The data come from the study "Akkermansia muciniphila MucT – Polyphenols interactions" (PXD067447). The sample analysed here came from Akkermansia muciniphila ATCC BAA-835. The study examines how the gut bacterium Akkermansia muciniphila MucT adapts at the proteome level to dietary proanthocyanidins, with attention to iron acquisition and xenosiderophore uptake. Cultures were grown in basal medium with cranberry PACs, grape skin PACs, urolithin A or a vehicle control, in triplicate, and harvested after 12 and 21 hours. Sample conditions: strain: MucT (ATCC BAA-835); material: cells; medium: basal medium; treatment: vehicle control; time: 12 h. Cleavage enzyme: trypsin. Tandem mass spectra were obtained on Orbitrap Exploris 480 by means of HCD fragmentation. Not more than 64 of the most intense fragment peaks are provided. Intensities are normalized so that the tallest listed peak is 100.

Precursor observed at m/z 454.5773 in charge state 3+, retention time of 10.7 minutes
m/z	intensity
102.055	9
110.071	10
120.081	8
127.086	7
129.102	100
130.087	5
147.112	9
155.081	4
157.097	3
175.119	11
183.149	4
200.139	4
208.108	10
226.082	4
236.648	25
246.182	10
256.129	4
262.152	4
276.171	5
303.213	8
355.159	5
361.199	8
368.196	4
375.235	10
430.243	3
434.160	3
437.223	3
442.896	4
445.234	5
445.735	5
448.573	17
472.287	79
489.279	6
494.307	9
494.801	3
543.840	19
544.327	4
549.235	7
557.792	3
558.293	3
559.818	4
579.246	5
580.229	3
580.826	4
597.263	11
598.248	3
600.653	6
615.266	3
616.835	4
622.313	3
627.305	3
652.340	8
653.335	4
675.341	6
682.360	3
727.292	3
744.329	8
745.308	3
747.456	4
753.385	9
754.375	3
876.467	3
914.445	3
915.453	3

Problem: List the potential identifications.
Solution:
1. ENNKEFKPLSR, probability 99%

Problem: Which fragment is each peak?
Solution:
m/z 102.055: a1+
m/z 120.081: imm(F)
m/z 175.119: y1+
m/z 226.082: b2-H2O+
m/z 236.648: y4++
m/z 262.152: y2+
m/z 375.235: y3+
m/z 448.573: p-H2O+++
m/z 472.287: y4+
m/z 559.818: y9++
m/z 597.263: b5-H2O+
m/z 598.248: b5-NH3+
m/z 616.835: y10++
m/z 744.329: b6-H2O+
m/z 745.308: b6-NH3+
m/z 747.456: y6+

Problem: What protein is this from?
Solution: Two component, sigma54 specific, transcriptional regulator, Fis family (Amuc_0312, B2UMU8), residues 335 to 345.

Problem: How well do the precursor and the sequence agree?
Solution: The error is +0.1 ppm relative to the theoretical m/z of 454.5772.